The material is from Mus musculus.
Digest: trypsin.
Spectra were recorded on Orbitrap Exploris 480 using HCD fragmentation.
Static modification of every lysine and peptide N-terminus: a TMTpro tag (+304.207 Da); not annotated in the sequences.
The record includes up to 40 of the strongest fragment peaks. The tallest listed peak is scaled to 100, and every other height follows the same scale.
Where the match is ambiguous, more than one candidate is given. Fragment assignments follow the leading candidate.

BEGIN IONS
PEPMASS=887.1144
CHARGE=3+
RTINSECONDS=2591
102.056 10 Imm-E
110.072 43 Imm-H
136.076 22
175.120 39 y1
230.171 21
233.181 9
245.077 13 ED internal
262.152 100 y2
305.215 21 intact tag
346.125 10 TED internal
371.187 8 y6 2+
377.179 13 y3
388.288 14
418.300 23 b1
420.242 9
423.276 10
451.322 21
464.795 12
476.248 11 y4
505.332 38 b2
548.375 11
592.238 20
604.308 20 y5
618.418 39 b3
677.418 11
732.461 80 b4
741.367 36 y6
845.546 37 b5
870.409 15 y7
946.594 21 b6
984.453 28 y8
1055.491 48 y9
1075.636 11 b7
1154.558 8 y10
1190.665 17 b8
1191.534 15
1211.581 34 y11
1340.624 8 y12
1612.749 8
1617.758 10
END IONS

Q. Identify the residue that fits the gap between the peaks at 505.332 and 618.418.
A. The spacing of 113.086 matches leucine or isoleucine (L/I), whose residue mass is 113.084.

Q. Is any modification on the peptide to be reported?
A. Modifications to report: none.

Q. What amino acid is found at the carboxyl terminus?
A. R (arginine).

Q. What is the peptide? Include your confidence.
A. LSINLTEDEEGVANEHQVDSR [0.99]